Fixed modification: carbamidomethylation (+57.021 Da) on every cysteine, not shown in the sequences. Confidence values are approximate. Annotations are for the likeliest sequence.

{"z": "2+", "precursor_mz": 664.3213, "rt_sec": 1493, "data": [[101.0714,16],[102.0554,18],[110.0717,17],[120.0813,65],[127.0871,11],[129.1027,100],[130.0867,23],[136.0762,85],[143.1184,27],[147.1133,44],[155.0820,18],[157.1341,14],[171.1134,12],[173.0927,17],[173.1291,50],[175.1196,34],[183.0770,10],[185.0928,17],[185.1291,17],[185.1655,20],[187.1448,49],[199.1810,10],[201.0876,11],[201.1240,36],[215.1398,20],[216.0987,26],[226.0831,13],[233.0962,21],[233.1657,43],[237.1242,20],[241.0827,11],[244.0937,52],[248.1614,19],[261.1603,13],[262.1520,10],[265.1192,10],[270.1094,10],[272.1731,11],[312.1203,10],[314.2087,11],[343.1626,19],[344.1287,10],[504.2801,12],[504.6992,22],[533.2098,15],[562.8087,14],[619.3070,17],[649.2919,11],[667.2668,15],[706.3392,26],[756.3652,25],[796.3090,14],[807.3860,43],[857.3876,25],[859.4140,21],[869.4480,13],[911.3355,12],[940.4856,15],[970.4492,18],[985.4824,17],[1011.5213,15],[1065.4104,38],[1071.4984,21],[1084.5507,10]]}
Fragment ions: 129.1027 y1-18, 136.0762 immonium Y, 244.0937 b2, 147.1133 y1, 216.0987 a2, 857.3876 y6, 130.0867 y1-17, 248.1614 y2, 343.1626 b3, 102.0554 immonium E, 985.4824 y7, 226.0831 b2-18, 1084.5507 y8
Best match: NEVKWEMYTK
How sure: 99%
Modifications: none
Chemical formula: C60H90N14O18S
Calculated mass: 1326.6278 Da
Bond coverage: 5 of 9
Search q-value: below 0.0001

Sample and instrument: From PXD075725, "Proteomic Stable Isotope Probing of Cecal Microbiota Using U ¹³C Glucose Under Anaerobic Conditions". The sample: organism: mouse cecal microbiota; treatment: 100% U-13C glucose labelling; medium: deoxygenated M9 medium with 0.3 g/L sodium thioglycolate; setting: anaerobic incubation. enzyme=trypsin. How were the spectra acquired? On Orbitrap Fusion Lumos, using HCD.